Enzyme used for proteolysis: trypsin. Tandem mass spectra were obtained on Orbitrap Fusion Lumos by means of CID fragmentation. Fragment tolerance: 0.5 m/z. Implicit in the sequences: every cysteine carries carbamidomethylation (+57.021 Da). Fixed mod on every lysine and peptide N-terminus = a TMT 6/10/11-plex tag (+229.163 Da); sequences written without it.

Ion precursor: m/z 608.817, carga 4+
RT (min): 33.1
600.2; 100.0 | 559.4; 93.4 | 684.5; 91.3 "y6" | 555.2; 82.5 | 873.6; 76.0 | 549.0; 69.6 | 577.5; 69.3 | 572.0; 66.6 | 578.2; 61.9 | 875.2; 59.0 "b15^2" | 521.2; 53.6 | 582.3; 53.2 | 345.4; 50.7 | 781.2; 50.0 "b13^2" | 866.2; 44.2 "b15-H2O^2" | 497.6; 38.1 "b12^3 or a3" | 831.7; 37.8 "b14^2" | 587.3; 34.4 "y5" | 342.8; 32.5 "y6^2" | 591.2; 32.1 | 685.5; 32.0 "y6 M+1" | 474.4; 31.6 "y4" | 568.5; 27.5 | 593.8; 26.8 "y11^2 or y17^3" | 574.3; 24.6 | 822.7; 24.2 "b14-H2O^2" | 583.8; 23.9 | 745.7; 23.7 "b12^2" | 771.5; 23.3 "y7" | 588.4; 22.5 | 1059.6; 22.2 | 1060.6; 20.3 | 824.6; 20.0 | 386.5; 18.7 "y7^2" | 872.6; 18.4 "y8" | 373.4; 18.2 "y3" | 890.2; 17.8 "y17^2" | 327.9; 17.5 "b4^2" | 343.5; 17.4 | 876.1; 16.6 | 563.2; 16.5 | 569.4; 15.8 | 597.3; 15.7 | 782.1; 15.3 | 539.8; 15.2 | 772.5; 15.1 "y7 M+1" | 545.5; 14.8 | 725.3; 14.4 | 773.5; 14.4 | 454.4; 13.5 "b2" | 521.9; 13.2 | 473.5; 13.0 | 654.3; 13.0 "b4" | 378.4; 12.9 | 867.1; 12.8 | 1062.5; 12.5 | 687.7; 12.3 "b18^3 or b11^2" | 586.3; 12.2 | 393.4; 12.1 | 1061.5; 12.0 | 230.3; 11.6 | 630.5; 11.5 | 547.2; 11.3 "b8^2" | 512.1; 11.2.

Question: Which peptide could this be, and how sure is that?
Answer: SHAEGPQRPGQDATSPLTPTR
Confidence in the match: very high
Alternative assignments: none